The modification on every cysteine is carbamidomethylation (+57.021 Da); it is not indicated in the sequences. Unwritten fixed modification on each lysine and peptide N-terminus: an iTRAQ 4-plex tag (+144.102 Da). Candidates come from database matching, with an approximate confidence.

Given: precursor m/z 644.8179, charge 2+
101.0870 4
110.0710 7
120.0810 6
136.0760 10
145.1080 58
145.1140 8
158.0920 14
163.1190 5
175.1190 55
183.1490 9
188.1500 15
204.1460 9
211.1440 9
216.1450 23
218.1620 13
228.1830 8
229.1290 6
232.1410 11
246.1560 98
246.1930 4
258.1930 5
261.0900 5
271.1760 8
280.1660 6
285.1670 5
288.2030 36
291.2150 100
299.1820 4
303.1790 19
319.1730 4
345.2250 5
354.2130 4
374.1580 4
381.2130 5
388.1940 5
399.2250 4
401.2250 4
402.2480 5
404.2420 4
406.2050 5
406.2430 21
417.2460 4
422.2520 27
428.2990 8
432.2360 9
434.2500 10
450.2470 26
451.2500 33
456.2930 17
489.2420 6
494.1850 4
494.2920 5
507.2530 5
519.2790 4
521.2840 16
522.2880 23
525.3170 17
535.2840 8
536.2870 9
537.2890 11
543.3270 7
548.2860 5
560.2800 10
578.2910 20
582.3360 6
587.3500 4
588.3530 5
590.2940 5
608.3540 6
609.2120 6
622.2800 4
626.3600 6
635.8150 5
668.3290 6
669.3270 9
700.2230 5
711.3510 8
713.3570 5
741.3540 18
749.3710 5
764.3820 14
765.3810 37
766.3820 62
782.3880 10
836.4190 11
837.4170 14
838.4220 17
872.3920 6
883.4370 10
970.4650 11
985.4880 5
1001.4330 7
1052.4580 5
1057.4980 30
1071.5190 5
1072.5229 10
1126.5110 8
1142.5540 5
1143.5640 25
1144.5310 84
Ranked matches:
1) SSSTAYMELR 99%
Monoisotopic mass: 1287.6251 Da
Precursor mass error: -3.0 ppm
Bonds covered: 9 of 9
Stretches of unproven order: none
Explained peaks: 136.0760 = immonium Y | 145.1080 = whole tag | 158.0920 = y1-NH3 | 175.1190 = y1 | 204.1460 = a1 | 232.1410 = b1 | 271.1760 = y2-NH3 | 288.2030 = y2 | 319.1730 = b2 | 388.1940 = b3-H2O | 406.2050 = b3 | 417.2460 = y3 | 489.2420 = b4-H2O | 507.2530 = b4 | 548.2860 = y4 | 560.2800 = b5-H2O | 578.2910 = b5 | 635.8150 = p-H2O++ | 711.3510 = y5 | 713.3570 = a6 | 741.3540 = b6 | 764.3820 = y6-H2O | 782.3880 = y6 | 872.3920 = b7 | 883.4370 = y7 | 970.4650 = y8 | 1001.4330 = b8 | 1057.4980 = y9

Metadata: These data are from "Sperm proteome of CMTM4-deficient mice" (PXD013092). The sample was sourced from Mus musculus. Experimental condition: material: sperm; itraq mix: Cmtm4 knockout and wild type. Proteins were proteolysed with trypsin. Spectrometer: Q Exactive.